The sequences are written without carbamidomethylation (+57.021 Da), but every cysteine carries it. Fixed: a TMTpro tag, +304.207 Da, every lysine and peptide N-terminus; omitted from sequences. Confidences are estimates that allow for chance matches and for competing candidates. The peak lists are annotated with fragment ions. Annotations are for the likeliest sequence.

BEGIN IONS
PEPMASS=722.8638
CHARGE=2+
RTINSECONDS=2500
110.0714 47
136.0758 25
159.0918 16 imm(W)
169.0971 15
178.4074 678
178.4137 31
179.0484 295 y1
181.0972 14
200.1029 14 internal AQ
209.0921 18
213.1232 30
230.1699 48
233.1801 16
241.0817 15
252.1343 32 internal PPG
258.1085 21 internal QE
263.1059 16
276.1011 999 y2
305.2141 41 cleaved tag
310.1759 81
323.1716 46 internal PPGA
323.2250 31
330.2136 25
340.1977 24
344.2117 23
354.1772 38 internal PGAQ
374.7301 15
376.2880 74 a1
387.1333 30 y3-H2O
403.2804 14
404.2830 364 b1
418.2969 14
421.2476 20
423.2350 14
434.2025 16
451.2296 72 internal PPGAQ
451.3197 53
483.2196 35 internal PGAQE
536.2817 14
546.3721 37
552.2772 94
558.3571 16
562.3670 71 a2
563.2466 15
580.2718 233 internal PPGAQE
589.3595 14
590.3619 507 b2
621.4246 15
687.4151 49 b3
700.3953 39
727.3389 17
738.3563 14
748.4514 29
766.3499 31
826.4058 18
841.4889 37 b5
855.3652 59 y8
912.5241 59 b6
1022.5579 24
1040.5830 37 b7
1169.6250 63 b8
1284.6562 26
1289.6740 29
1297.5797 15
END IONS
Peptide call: VWPPGAQEPC, 99%
Molecular formula: C59[13C]7H98N14[15N]2O18S
Monoisotopic mass: 1443.7141 Da
Error: -0.7 ppm
Taxon: Homo sapiens
Peptide ends: one end was not made by the enzyme

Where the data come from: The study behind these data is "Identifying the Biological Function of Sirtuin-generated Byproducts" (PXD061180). Sample: Homo sapiens. Recorded for this sample: strain: HCT116; material: cell lysate; extract: soluble fraction after 48-58 °C heat gradient; multiplexed treatments: water control, O-acetyl-ADP-ribose, ADP-ribose, nicotinamide, NAD, AMP (1 mM each). The enzyme used for digestion was trypsin. Note that the data were acquired on Orbitrap Fusion Lumos with HCD fragmentation.